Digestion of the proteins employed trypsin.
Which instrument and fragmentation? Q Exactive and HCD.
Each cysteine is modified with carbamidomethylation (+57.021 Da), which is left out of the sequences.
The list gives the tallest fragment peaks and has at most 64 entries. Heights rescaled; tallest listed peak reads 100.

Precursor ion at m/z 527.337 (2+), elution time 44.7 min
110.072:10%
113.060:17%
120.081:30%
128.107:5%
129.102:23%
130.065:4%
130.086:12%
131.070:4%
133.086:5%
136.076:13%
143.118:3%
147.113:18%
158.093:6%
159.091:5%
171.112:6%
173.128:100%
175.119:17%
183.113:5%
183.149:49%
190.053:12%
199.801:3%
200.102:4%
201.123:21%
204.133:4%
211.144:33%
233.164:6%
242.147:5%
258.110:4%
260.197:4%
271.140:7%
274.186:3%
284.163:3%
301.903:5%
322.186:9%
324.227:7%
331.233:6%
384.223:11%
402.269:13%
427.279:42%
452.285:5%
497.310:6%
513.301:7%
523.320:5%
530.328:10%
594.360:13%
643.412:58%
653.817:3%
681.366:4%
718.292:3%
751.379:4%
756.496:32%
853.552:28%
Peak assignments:
147.113  y(1)
260.197  y(2)
331.233  y(3)
402.269  y(4)
530.328  y(5)
643.412  y(6)
756.496  y(7)
853.552  y(8)
427.279  y(8)^2
201.123  b(2)
129.102  y(1)-H2O
130.086  y(1)-NH3
513.301  y(5)-NH3
183.113  b(2)-H2O
173.128  a(2)
183.149  internal PL-CO
200.102  internal QA
211.144  internal PL
242.147  internal IQ
271.140  internal QAA
324.227  internal PLI
384.223  internal IQAA
452.285  internal PLIQ
523.320  internal PLIQA
594.360  internal PLIQAA
Plausible peptides:
- TVPLIQAALK (confident)
Modified residues: none | Calculated mass: 1052.6594 Da | Share of listed intensity explained: 73% | Cleavages seen: 8 of 9 | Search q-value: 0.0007